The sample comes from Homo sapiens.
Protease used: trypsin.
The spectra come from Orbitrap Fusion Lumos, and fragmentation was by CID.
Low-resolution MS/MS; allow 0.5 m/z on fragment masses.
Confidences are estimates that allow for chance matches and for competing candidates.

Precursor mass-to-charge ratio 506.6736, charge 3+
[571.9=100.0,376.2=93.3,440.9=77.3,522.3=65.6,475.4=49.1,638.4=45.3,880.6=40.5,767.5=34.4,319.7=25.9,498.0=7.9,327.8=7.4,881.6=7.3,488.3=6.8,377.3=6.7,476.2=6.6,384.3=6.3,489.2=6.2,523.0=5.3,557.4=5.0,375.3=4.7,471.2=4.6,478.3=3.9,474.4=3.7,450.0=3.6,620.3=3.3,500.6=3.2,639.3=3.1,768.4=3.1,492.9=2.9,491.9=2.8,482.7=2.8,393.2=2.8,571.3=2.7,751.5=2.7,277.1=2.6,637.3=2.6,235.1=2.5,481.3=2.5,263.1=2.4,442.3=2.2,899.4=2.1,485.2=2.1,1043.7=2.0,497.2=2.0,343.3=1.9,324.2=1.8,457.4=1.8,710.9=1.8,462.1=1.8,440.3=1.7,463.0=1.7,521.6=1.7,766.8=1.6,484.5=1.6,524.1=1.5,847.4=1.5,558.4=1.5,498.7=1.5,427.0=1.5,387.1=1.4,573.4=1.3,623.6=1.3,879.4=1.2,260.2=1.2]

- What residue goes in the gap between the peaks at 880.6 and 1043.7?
  The peaks are 163.1 apart, matching tyrosine (Y) with residue mass 163.1.

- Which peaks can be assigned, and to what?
  376.2 is y1; 475.4 is y2; 638.4 is y3; 319.7 is y3^2+; 751.5 is y4; 481.3 is y6^2+; 557.4 is b3; 327.8 is b4^2+; 767.5 is b5; 384.3 is b5^2+; 880.6 is b6; 440.9 is b6^2+; 1043.7 is b7; 522.3 is b7^2+; 571.9 is b8^2+; 375.3 is b5-H2O^2+; 377.3 is y1 13C; 476.2 is y2 13C; 558.4 is b3 13C; 639.3 is y3 13C; 768.4 is b5 13C; 881.6 is b6 13C

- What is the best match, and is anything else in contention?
  [TMT6plex]-LTIPILYVK[TMT6plex] - 0.99

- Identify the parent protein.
  Glycogen synthase kinase-3 alpha (GSK3A, P49840), residues 214 to 222.

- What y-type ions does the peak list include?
  y1, y2, y3, y4 and y6.

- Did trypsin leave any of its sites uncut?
  There are none.

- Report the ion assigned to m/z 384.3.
  m/z 384.3 is b5^2+: the first 5 residues (LTIPI), charge 2+.